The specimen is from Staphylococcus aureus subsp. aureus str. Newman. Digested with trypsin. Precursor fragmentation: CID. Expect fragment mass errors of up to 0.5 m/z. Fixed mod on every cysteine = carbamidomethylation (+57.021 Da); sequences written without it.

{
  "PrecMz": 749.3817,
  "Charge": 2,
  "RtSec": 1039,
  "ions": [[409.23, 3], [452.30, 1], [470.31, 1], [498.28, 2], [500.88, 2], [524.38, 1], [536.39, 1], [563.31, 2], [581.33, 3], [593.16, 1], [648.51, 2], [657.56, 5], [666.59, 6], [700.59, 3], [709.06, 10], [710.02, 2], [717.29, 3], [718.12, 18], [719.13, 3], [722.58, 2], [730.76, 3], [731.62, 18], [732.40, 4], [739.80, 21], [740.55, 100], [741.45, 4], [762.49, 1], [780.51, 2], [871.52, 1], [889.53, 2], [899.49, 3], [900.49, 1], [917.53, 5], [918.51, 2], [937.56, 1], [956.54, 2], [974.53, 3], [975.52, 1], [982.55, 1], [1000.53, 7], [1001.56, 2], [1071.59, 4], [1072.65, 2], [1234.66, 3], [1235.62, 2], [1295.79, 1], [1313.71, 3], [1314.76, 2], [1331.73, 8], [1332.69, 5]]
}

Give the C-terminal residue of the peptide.
Arginine, R.

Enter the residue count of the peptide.
Peptide length = 13 residues.

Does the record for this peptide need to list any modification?
Yes, this peptide carries a heavy SILAC label on R1 and a heavy SILAC label on R13.

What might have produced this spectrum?
R(+10)PYAPGQHGPNQR(+10)
Confidence in the match: 0.99

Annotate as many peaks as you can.
524.38 y(4)
581.33 y(5) +G
1000.53 y(9)
500.88 y(9)++
1234.66 y(11) +YA
1331.73 y(12) +P
666.59 y(12)++
498.28 b(4)
780.51 b(7) +PGQ
917.53 b(8) +H
974.53 b(9) +G
1313.71 b(12) +PNQ
563.31 y(5)-H2O
762.49 b(7)-H2O
899.49 b(8)-H2O
956.54 b(9)-H2O
889.53 a(8)
740.55 p-H2O++
918.51 b(8) iso1
975.52 b(9) iso1
1001.56 y(9) iso1
1235.62 y(11) iso1
1332.69 y(12) iso1

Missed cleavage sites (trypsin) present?
No missed cleavages.

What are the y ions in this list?
y4, y5, y9, y11 and y12.

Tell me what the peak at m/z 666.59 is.
mz=666.59; ion=y(12)++; description=the last 12 residues (PYAPGQHGPNQR), charge 2+